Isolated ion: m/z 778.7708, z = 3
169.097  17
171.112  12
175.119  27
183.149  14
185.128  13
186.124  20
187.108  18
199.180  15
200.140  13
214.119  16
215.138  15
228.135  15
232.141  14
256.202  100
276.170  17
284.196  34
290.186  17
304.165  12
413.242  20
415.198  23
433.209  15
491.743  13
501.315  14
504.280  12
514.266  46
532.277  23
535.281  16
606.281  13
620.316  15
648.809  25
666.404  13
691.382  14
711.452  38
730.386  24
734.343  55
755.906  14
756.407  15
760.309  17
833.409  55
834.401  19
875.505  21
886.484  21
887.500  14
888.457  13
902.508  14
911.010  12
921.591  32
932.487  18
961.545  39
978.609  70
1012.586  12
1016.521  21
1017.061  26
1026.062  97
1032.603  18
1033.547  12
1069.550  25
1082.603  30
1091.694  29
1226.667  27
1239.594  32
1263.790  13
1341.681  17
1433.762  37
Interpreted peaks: 175.119 -> y1 | 501.315 -> y4 | 711.452 -> y6 | 921.591 -> y8 | 978.609 -> y9 | 1091.694 -> y10 | 1263.790 -> y12 | 875.505 -> y17²⁺ | 911.010 -> y18²⁺ | 961.545 -> y19²⁺ | 1026.062 -> y20²⁺ | 1082.603 -> y21²⁺ | 171.112 -> b1 | 284.196 -> b2 | 413.242 -> b3 | 902.508 -> y18-NH3²⁺ | 1017.061 -> y20-H2O²⁺ | 256.202 -> a2 | 185.128 -> int. AI
ID: [Carbamidomethyl]-IIETADQTAATAIGPIPLPTKR, probability 0.80

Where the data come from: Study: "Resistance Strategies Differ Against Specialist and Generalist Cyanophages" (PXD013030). Recorded for this sample: organism: Synechococcus; treatment: cyanophage infection. Protease used: trypsin. MS2 spectra: HCD, acquired on Q Exactive.